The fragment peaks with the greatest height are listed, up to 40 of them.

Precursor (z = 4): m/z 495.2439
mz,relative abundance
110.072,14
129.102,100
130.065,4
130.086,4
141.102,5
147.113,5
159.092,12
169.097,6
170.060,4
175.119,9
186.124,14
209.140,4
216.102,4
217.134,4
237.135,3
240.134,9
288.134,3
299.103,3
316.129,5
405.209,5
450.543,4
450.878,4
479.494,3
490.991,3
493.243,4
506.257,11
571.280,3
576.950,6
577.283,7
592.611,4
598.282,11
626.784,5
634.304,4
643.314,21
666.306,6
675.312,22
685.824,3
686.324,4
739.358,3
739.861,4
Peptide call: GKWEKPFEM(+15.99)K(+58.01)HTTER
Assignment confidence: 70%
Labelled peaks:
175.119 y1
405.209 y3
506.257 y4
643.314 y5
626.784 y9²⁺
675.312 y10²⁺
450.543 y10³⁺
739.358 y11²⁺
493.243 y11³⁺
598.282 y13³⁺
186.124 b2
666.306 y10-H2O²⁺
169.097 b2-NH3
490.991 prec-NH3⁴⁺
288.134 internal WE-CO
316.129 internal WE
110.072 H immonium
159.092 W immonium
450.878 y10³⁺ 13C
739.861 y11²⁺ 13C

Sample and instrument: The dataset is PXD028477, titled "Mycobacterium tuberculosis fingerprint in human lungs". Species listed for the study: Homo sapiens and Mycobacterium tuberculosis H37Rv. Experimental condition: material: exhaled breath condensate; extract: total protein, trypsin digest. Enzymatic digestion was performed using trypsin. The instrument used was Q Exactive HF-X.